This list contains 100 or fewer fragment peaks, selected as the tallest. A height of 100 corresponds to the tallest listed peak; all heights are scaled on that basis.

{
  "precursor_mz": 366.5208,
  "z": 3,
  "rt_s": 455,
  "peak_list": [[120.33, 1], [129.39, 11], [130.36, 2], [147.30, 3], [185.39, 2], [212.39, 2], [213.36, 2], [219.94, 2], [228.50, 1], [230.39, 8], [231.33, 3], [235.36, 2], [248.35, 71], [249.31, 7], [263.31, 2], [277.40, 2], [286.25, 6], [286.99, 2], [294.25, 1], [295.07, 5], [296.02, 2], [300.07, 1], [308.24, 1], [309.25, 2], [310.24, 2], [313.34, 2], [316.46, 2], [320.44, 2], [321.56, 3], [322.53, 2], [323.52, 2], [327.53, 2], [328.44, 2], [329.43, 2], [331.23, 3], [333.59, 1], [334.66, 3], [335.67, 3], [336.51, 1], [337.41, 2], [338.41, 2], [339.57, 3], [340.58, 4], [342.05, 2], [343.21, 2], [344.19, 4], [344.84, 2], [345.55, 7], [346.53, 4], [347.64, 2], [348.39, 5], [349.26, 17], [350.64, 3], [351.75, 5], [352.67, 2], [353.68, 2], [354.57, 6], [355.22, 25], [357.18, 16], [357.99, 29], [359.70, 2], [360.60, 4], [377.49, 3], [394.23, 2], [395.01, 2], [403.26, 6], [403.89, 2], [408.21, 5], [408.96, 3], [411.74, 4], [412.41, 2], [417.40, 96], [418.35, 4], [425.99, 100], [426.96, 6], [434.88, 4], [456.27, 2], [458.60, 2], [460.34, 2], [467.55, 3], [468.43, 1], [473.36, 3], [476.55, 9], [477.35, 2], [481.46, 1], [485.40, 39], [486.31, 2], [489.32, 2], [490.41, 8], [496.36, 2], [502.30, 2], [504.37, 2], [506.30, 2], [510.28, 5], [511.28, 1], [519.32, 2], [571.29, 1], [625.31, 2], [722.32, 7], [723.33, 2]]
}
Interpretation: KTDKDFDTK
How sure: confident
Modified residues: none
Formula: C47H76N12O18
Precursor error: +0.5 ppm
Matched intensity: 35%
Bonds covered: 4 of 8
Measured neutral mass: 1096.541 Da
Annotated peaks: 425.99 [b7++], 248.35 [y2], 485.40 [y8++], 129.39 [y1-H2O], 476.55 [b8++ or y8-H2O++], 473.36 [b4], 147.30 [y1]

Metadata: The sample material stems from Magallana gigas. Conditions of this sample: material: gill mitochondria; extract: phosphoprotein-enriched mitochondrial proteins. The proteins underwent trypsin digestion. Fragmented using CID. MS2 resolution: low (0.5 m/z tolerance).